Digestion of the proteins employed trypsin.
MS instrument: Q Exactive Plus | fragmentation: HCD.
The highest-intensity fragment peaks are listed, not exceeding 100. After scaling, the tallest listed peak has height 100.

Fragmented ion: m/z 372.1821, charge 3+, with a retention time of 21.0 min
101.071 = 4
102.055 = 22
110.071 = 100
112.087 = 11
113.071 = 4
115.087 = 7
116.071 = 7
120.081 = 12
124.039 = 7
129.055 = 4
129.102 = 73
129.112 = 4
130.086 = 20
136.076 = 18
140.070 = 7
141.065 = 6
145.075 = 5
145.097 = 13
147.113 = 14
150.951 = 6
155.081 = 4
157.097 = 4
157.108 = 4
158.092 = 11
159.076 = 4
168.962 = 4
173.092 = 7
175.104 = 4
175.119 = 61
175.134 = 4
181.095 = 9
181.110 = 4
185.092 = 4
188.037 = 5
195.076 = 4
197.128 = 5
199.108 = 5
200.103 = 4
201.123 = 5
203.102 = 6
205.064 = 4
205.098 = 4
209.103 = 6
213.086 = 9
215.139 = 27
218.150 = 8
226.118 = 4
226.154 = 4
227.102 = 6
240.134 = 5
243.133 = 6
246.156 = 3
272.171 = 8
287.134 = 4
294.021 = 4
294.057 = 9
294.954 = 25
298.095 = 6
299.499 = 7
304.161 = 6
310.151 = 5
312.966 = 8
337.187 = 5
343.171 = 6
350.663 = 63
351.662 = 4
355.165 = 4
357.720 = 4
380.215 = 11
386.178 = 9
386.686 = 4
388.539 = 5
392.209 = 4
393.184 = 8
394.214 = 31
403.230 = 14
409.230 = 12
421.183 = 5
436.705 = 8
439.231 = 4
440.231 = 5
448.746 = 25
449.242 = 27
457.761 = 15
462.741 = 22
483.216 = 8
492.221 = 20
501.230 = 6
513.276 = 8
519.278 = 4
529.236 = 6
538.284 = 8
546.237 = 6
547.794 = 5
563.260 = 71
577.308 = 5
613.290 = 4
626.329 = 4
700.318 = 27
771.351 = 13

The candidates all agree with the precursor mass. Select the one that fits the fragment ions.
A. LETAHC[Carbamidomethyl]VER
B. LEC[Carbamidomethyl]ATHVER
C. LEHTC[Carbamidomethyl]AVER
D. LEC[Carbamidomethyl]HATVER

Result: A, LETAHC[Carbamidomethyl]VER.

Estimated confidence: very strong, 99%
Peak identities:
ion	m/z
immonium E	102.055
immonium H	110.071
immonium R-NH3	112.087
immonium R	129.112
y(1)-H2O	157.108
y(1)-NH3	158.092
y(1)	175.119
a(2)	215.139
b(2)	243.133
y(2)-NH3	287.134
y(2)	304.161
int TAH	310.151
y(5) 2+	350.663
y(6) 2+	386.178
y(3)	403.230
y(7) 2+	436.705
y(8)-H2O 2+	492.221
y(8) 2+	501.230
y(4)-NH3	546.237
y(4)	563.260
y(5)	700.318
y(6)	771.351